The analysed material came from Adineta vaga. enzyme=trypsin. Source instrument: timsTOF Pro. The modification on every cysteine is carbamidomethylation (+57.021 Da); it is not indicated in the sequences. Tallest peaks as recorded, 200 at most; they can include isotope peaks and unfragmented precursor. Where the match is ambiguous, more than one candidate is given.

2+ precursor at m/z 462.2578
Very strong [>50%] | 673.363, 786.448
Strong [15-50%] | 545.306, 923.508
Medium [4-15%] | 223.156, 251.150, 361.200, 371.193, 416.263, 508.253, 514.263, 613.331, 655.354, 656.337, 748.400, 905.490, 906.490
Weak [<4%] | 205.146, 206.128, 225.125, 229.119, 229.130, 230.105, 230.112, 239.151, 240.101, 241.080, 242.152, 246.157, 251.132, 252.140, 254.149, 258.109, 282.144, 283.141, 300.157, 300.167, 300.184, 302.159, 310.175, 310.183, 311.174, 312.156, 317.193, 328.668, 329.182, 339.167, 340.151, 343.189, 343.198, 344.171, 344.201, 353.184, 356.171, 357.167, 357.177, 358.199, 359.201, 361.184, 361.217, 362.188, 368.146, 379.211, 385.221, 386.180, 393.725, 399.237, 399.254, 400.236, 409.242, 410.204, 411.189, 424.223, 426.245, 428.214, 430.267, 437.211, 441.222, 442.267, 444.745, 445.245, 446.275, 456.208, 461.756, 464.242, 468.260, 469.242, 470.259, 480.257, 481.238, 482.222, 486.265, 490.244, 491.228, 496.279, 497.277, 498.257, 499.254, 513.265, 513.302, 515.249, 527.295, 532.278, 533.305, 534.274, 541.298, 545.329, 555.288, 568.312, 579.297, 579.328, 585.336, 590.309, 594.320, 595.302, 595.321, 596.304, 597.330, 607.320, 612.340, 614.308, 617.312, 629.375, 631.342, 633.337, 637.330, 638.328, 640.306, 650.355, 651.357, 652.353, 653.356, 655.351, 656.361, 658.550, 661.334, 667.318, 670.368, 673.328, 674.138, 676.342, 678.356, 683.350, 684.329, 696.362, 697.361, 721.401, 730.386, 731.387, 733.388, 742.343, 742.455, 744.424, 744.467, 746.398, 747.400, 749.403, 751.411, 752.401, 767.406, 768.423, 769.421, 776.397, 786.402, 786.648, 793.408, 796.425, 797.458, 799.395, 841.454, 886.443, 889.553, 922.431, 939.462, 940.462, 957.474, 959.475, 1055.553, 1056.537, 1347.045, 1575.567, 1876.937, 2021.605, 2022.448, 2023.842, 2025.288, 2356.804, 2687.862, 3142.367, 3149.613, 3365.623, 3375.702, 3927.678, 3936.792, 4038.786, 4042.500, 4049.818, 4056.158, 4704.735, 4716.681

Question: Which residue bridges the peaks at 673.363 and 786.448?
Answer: The separation is 113.085, consistent with leucine or isoleucine (L/I) at residue mass 113.084.

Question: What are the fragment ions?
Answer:
- a2, 223.156
- EV internal, 229.119
- y2-NH3, 229.130
- QE-CO internal, 230.112
- QE-H2O internal, 240.101
- LQ internal, 242.152
- y2, 246.157
- b2, 251.150
- QE internal, 258.109
- EVA-H2O internal, 282.144
- EVA internal, 300.157
- y3-NH3, 300.167
- y3, 317.193
- y6-NH3++, 328.668
- QEV-H2O internal, 339.167
- LQE-H2O internal, 353.184
- QEV internal, 357.177
- b3-H2O, 361.200
- LQE internal, 371.193
- b3, 379.211
- y7++, 393.725
- y4-NH3, 399.237
- y4-NH3 isotope, 400.236
- y4, 416.263
- QEVA internal, 428.214
- LQEV internal, 470.259
- a4, 480.257
- b4-H2O, 490.244
- b4-NH3, 491.228
- b4, 508.253
- y5-H2O, 527.295
- y5, 545.306
- a5, 579.328
- b5, 607.320
- y6-H2O, 655.354
- y6-NH3, 656.337
- y6-H2O isotope, 656.361
- b6-NH3, 661.334
- y6, 673.363
- b6, 678.356
- y7, 786.448
- p, 923.508

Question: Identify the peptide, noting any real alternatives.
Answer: HLQEVAAR (confidence 99%)

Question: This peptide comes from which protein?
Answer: Alpha-1,4 glucan phosphorylase (XAT740_LOCUS11047, A0A814DTP4, Adineta ricciae), residues 416 to 423 (not unique: other genes encoding it, 9).

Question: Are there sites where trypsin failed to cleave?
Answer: None.

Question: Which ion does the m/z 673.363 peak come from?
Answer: m/z 673.363, ion y6, the last 6 residues (QEVAAR), charge 1+.